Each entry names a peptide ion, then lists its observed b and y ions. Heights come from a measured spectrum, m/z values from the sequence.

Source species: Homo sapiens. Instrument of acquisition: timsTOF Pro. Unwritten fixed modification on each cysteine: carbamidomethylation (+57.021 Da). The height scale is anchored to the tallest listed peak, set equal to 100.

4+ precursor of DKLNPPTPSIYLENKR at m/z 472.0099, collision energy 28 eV
330.195	71	y5(2+)
357.213	38	b3
411.727	6	y6(2+)
417.257	93	y3
471.256	20	b4
511.785	78	y8(2+)
546.299	97	y4
560.311	100	y9(2+)
568.309	42	b5
659.362	23	y11(2+)
659.383	69	y5
766.409	83	b7
822.447	99	y6
935.531	32	y7
1022.563	29	y8
1119.616	59	y9

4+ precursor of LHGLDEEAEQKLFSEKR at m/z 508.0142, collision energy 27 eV
251.150	83	b2
308.172	44	b3
397.688	58	b7(2+)
421.256	45	b4
432.257	72	y3
518.301	100	y8(2+)
519.289	73	y4
536.283	25	b5
582.822	54	y9(2+)
618.341	69	y10(2+)
625.804	17	b11(2+)
665.325	51	b6
666.357	40	y5
747.383	28	y12(2+)
779.441	79	y6
794.368	74	b7
804.897	78	y13(2+)
865.405	64	b8
907.536	43	y7
994.448	69	b9
1122.506	41	b10

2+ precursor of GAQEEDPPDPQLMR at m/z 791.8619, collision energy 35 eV
257.124	38	b3
306.159	42	y2
386.167	38	b4
419.243	41	y3
515.210	58	b5
547.302	18	y4
630.237	56	b6
644.355	100	y5
727.289	42	b7
759.382	49	y6
824.342	27	b8
856.435	35	y7
939.369	29	b9
953.487	82	y8
1036.422	48	b10
1068.514	41	y9
1197.557	21	y10
1326.599	41	y11

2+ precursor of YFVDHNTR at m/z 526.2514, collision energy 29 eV
311.139	17	b2
390.210	43	y3
410.207	34	b3
525.234	37	b4
527.268	66	y4
642.295	49	y5
662.293	45	b5
741.364	100	y6
888.432	36	y7

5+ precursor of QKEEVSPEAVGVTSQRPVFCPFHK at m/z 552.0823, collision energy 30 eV
284.172	42	y2
386.203	47	b3
431.240	100	y3
499.743	53	b9(2+)
515.246	44	b4
528.293	42	y4
594.311	49	y9(2+)
614.314	44	b5
658.340	48	y10(2+)
688.324	40	y5
701.346	41	b6
701.856	71	y11(2+)
721.362	44	b14(2+)
752.380	45	y12(2+)
830.425	43	y14(2+)
879.959	81	y15(2+)
915.478	55	y16(2+)

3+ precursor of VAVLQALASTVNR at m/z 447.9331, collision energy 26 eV
511.324	68	b5
576.310	71	y5
582.361	100	b6
647.347	77	y6

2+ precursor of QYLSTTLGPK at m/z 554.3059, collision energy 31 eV
244.166	33	y2
292.129	35	b2
301.187	70	y3
405.213	23	b3
414.271	100	y4
515.319	24	y5
616.366	52	y6
694.341	54	b6
703.398	71	y7
816.483	64	y8
979.546	21	y9

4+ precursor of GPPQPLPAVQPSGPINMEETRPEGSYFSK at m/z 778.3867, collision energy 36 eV
252.134	24	b3
380.193	46	b4
381.213	40	y3
477.246	25	b5
544.277	38	y4
590.330	25	b6
687.382	24	b7
688.330	45	y6
715.333	27	y12(2+)
758.420	94	b8
780.854	40	y13(2+)
837.875	63	y14(2+)
857.488	49	b9
914.425	18	y8
942.943	44	y16(2+)
971.454	44	y17(2+)
985.547	32	b10
1014.970	42	y18(2+)
1063.497	100	y19(2+)
1070.526	26	y9
1212.579	23	y22(2+)
1226.653	21	b13